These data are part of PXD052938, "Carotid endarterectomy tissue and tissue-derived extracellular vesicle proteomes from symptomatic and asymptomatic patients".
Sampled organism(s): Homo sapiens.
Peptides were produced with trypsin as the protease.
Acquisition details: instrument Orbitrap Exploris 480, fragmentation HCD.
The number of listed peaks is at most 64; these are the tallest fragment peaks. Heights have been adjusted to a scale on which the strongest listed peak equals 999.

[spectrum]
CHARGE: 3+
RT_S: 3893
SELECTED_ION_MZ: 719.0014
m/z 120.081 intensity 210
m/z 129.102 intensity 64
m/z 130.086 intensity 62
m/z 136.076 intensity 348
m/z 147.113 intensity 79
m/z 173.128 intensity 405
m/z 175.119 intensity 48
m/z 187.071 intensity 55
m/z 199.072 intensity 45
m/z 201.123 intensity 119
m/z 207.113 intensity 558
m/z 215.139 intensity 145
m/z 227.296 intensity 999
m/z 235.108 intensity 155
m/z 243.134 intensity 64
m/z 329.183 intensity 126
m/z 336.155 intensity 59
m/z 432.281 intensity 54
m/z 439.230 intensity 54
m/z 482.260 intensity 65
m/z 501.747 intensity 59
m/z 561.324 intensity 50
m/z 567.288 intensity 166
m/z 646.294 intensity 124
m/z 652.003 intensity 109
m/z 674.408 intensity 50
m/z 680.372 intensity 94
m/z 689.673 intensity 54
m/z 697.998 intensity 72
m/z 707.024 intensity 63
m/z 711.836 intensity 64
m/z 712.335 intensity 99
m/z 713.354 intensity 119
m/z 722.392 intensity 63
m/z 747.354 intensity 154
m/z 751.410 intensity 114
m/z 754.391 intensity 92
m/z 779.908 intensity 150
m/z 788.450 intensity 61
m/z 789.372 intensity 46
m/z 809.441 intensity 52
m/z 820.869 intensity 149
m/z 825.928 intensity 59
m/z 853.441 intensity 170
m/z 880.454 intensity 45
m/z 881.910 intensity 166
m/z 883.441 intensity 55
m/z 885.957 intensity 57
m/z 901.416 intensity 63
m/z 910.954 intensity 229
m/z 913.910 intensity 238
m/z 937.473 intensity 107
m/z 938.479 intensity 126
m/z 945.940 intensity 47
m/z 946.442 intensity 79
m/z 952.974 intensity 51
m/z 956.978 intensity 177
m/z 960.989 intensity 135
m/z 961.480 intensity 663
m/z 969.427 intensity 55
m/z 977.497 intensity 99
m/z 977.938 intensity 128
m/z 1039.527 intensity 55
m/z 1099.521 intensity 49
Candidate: not identified
Observed mass: 2153.982 Da